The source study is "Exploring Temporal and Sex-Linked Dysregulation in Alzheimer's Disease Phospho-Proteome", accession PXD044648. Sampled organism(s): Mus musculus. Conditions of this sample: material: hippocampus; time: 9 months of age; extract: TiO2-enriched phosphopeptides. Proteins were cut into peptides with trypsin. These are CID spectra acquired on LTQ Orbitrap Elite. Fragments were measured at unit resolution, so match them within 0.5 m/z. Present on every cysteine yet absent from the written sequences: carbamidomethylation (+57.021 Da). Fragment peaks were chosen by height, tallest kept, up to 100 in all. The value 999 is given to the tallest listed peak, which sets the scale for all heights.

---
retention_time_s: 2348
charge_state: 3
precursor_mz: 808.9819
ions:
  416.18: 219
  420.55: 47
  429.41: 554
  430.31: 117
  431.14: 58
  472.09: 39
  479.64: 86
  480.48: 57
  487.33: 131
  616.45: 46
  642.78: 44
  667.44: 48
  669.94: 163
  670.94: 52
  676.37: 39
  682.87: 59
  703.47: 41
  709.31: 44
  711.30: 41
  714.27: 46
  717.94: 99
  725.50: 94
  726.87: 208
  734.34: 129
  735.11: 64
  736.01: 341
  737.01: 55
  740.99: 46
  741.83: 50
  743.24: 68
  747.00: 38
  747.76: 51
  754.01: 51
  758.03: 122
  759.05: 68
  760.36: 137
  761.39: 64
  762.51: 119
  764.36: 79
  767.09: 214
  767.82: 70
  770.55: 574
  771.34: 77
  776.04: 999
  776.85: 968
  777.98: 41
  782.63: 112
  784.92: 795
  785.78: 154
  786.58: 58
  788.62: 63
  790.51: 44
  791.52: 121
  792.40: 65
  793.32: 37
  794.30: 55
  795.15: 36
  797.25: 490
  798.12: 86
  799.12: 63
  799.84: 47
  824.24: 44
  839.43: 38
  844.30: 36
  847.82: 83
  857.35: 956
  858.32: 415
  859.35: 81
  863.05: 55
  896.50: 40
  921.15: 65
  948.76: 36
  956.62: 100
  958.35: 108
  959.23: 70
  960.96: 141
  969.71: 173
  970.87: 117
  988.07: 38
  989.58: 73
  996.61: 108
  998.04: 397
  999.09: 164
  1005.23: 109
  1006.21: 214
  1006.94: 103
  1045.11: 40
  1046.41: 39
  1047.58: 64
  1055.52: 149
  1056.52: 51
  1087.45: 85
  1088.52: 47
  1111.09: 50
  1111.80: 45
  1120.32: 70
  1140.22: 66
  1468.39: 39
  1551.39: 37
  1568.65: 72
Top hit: GEEDGPEERS[+79.9663]GDETPGSEAPGDK (confident, 99%)
PTMs: phosphorylation on S10; Chemical formula: C92H142N27O48P
Annotation: 416.18 (y(4)), 429.41 (y(9)(2+)), 479.64 (y(10)(2+)), 487.33 (y(5)), 669.94 (b(12)(2+)), 714.27 (b(7)), 734.34 (b(13)(2+)), 736.01 (b(14)-H3PO4(2+)), 760.36 (y(8)), 761.39 (y(8) 13C), 776.04 (parent-H3PO4(3+)), 784.92 (b(14)(2+)), 839.43 (y(9)-H2O), 847.82 (y(16)-NH3(2+) or y(16)-H2O(2+)), 857.35 (y(9)), 858.32 (y(9) 13C), 956.62 (b(19)-H3PO4(2+)), 958.35 (y(10)), 959.23 (y(10) 13C), 969.71 (y(18)(2+) or b(18)(2+)), 998.04 (y(19)(2+)), 1005.23 (b(19)(2+) or b(20)-H3PO4(2+)), 1055.52 (y(20)(2+)), 1087.45 (y(11)), 1088.52 (y(11) 13C), 1568.65 (b(14))